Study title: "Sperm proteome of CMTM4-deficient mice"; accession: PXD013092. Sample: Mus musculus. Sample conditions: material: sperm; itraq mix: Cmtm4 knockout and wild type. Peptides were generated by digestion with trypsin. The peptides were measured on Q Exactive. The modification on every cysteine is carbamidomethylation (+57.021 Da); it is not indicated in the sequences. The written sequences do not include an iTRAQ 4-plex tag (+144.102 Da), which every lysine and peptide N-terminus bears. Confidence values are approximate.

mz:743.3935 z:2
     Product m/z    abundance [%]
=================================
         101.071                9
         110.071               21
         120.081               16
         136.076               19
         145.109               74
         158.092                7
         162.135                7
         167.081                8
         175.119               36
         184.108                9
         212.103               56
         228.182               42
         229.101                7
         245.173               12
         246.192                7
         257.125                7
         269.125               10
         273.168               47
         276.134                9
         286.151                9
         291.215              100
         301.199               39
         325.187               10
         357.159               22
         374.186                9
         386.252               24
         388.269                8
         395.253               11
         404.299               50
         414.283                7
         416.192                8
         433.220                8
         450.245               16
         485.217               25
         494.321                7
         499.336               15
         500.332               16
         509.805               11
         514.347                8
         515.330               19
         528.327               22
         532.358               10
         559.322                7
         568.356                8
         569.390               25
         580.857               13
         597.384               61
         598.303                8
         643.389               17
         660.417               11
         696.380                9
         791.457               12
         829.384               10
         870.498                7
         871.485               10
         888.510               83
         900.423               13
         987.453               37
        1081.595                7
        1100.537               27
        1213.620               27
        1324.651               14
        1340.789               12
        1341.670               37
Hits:
* QLLSASYEFQR (prob. 0.99)
PTMs: only the fixed ones
Formula: C64[13C]3H104N17[15N]O20
Calculated mass: 1484.7745 Da
Precursor error: -1.4 ppm
Bond coverage: 7 of 10
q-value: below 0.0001
Protein match: m-AAA protease-interacting protein 1, mitochondrial (Maip1, Q8BHE8)
Species: Mus musculus
Peaks accounted for: 101.071 = Imm-Q | 120.081 = Imm-F | 136.076 = Imm-Y | 145.109 = intact tag | 158.092 = y1-NH3 | 175.119 = y1 | 245.173 = a1 | 273.168 = b1 | 286.151 = y2-NH3 | 386.252 = b2 | 433.220 = y3-NH3 | 450.245 = y3 | 499.336 = b3 | 568.356 = b4-H2O | 598.303 = y10-H2O^2 | 829.384 = y6 | 900.423 = y7 | 987.453 = y8 | 1100.537 = y9 | 1213.620 = y10